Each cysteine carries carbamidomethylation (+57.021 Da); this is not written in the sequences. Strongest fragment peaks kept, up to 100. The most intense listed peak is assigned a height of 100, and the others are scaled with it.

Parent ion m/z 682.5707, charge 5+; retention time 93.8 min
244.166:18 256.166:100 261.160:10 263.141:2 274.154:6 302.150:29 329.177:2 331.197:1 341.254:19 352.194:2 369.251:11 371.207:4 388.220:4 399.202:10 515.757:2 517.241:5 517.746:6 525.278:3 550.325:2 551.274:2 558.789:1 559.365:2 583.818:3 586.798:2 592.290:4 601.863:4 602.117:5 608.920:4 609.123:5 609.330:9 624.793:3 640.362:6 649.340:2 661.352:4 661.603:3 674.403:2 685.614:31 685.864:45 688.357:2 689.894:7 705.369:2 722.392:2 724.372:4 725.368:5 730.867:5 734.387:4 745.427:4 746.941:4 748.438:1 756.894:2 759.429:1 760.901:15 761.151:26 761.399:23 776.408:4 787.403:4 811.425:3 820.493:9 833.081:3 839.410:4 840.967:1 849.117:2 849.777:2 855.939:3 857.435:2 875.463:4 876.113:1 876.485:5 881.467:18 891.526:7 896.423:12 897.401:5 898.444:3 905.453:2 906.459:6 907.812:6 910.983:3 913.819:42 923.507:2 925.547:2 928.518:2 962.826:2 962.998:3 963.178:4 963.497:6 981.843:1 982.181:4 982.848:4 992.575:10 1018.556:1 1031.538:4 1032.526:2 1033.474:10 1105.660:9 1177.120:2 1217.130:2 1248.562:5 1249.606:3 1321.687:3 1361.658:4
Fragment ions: y2 +PK = 244.166, y3 +S = 331.197, y4 +G = 388.220, y5 +H = 525.278, y5²⁺ = 263.141, y7 +AQ = 724.372, y8 +D = 839.410, y9 +G = 896.423, y10 +H = 1033.474, y10²⁺ = 517.241, y12 +SQ = 1248.562, y12²⁺ = 624.793, y13 +I = 1361.658, y14²⁺ +V = 730.867, y15²⁺ +L = 787.403, y16²⁺ +H = 855.939, y17²⁺ +T = 906.459, y18²⁺ +L = 962.998, y19²⁺ +H = 1031.538, y22³⁺ +LEQ = 811.425, y23³⁺ +L = 849.117, y24²⁺ +P = 1321.687, y24³⁺ = 881.467, y25³⁺ +P = 913.819, y26³⁺ +F = 962.826, y27³⁺ +G = 981.843, b3 +ALA = 256.166, b4 +I = 369.251, b16-H2O²⁺ = 840.967, a4 = 341.254, internal-PGF = 302.150, internal-PGFP = 399.202, internal-PPLLE = 550.325, y10²⁺ isotope = 517.746, y18²⁺ isotope = 963.497, y27³⁺ isotope = 982.181
Candidates: {"ALAIPGFPPLLEQHLTHLVISQHGDAQHGSPK": "99%"}
PTMs: none | Explained intensity: 51% | Cleavages seen: 24 of 31 | Measured neutral mass: 3407.817 Da

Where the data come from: The biological material was derived from Myxococcus xanthus DK 1622. The study asks how PilY1 and four minor pilins contribute to type IVa pilus extension in Myxococcus xanthus. Label-free proteomics was used on whole-cell extracts of cells grown on CTT agar and on pull-downs of tagged PilY1.3 or PilW3 against tagged GFP controls, to find interaction partners within the pilus machine. Digestion of the proteins employed trypsin. Instrument: Q Exactive.